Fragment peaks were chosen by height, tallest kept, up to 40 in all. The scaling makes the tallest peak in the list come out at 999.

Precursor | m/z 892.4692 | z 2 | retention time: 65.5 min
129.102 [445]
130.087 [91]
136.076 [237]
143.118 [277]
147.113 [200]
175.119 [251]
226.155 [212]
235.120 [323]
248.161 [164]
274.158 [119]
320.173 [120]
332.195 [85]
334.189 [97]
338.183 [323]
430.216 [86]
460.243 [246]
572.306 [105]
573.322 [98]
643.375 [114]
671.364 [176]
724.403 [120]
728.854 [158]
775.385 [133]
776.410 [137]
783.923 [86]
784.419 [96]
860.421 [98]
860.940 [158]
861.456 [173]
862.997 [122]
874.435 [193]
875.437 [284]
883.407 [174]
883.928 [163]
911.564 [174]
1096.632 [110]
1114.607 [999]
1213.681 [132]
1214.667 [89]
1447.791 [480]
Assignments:
129.102: y1-H2O
143.118: a1
460.243: y4
147.113: y1
911.564: y8
248.161: y2
274.158: a2
1096.632: y10
573.322: y5
130.087: y1-NH3
430.216: b3
Possible sequences:
1. [Carbamidomethyl]-IMQEEGQPLKLPDTK, probability 70%
2. something else, probability 30%
Measured neutral mass: 1782.924 Da

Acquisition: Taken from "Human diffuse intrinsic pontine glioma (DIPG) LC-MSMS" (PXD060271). The sample comes from Homo sapiens. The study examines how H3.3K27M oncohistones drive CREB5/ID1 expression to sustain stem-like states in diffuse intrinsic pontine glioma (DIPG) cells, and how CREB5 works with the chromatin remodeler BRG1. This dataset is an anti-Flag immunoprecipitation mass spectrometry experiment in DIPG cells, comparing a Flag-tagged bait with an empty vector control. The protease here was trypsin. The instrument in this experiment was Q Exactive HF; ions were fragmented by HCD.